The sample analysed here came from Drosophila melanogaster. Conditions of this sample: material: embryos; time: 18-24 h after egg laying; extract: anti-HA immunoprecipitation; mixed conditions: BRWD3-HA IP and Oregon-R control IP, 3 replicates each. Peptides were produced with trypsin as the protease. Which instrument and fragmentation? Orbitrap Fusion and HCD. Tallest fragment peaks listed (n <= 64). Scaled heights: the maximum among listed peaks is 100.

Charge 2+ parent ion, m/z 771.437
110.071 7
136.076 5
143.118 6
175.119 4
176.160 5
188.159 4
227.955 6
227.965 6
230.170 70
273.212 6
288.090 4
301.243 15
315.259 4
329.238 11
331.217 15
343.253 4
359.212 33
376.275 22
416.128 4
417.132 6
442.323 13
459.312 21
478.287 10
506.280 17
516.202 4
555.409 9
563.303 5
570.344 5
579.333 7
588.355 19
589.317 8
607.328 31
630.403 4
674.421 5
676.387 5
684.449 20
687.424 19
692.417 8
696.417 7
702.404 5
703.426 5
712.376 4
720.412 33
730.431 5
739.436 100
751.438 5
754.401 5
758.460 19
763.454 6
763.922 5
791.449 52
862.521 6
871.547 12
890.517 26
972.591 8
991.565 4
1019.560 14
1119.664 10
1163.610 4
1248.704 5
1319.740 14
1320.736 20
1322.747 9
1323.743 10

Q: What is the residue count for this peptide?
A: The peptide is 9 residues long.

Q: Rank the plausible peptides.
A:
* (+229.16)-EFTLAVEM(+15.99)K(+229.16)	firm

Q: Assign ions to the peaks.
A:
230.170,intact tag
331.217,a1
359.212,b1
376.275,y1
459.312,y2-CH4SO
478.287,a2
506.280,b2
579.333,a3
588.355,y3-CH4SO
589.317,b3-H2O
607.328,b3
687.424,y4-CH4SO
692.417,a4
702.404,b4-H2O
720.412,b4
739.436,p-CH4SO^2+
758.460,y5-CH4SO
763.454,a5
791.449,b5
862.521,a6
871.547,y6-CH4SO
890.517,b6
972.591,y7-CH4SO
991.565,a7
1019.560,b7
1119.664,y8-CH4SO

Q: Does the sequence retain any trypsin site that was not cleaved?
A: Zero.

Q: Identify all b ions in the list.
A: b1, b2, b3, b4, b5, b6 and b7.

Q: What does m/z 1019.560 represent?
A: mz=1019.560; ion=b7; description=the first 7 residues (EFTLAVE), charge 1+